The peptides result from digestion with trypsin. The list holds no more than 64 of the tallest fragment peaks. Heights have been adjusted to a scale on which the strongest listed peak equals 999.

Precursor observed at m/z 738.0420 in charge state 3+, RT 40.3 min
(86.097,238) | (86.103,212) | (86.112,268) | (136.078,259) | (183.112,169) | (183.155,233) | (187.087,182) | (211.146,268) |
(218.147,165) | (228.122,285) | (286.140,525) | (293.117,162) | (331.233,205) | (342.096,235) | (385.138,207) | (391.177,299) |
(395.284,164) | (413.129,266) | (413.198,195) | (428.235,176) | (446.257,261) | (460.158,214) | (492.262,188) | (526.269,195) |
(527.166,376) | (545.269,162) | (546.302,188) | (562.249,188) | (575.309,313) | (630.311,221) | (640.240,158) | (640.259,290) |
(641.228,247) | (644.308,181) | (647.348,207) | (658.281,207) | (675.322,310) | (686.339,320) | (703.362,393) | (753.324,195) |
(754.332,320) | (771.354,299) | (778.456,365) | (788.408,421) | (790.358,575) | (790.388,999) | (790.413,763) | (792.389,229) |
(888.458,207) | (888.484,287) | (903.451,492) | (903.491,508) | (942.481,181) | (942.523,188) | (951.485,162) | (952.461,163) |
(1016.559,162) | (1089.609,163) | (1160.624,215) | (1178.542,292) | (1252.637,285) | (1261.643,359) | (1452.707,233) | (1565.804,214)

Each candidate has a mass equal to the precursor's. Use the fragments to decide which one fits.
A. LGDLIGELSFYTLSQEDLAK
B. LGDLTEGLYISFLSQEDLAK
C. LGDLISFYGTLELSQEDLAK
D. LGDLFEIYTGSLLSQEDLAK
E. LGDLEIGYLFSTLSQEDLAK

Answer: D (LGDLFEIYTGSLLSQEDLAK).

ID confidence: 99%
Annotated peaks: {"y2 +AK": 218.147, "y3 +L": 331.233, "y4 +D": 446.257, "y5 +E": 575.309, "y6 +Q": 703.362, "y7 +S": 790.388, "y8 +L": 903.491, "y9 +L": 1016.559, "y11 +GS": 1160.624, "y12 +T": 1261.643, "b3 +LGD": 286.140, "b5 +LF": 546.302, "b6 +E": 675.322, "b7 +I": 788.408, "b8 +Y": 951.485, "y6-NH3": 686.339, "L/I immonium": 86.097, "Y immonium": 136.078}